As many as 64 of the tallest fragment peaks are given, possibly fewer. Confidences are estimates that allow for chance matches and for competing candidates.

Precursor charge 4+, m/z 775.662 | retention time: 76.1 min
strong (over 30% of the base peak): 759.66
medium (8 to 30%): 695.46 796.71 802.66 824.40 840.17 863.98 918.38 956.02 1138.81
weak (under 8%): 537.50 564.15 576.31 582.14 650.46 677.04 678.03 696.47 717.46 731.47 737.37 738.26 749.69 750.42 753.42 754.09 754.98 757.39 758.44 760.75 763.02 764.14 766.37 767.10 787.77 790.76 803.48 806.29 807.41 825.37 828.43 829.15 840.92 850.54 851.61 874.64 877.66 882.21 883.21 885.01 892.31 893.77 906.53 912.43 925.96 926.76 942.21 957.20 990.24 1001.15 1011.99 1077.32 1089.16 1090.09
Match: SFLYALEPSLQNYLSIITANVKDKDEK (highly likely)
PTMs: none
Elemental formula: C141H223N33O45
Calculated mass: 3098.6176 Da
Cleavages seen: 5 of 26
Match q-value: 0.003
Neutral mass: 3098.619 Da
Residues the ladder does not order: S1-F2, Y4-A5, P8-K27
What each peak is: {"695.46": "b6", "696.47": "b6 13C", "759.66": "y20³⁺", "802.66": "y21³⁺", "824.40": "b7", "825.37": "b7 13C", "840.17": "y22³⁺", "863.98": "b15²⁺ or y23³⁺", "918.38": "y24³⁺", "956.02": "y25³⁺", "1138.81": "y20²⁺"}

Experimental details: The sample derives from Magallana gigas. Sample details: material: gill mitochondria. Enzymatic digestion was performed using trypsin. The method of fragmentation was CID. Expect fragment mass errors of up to 0.5 m/z.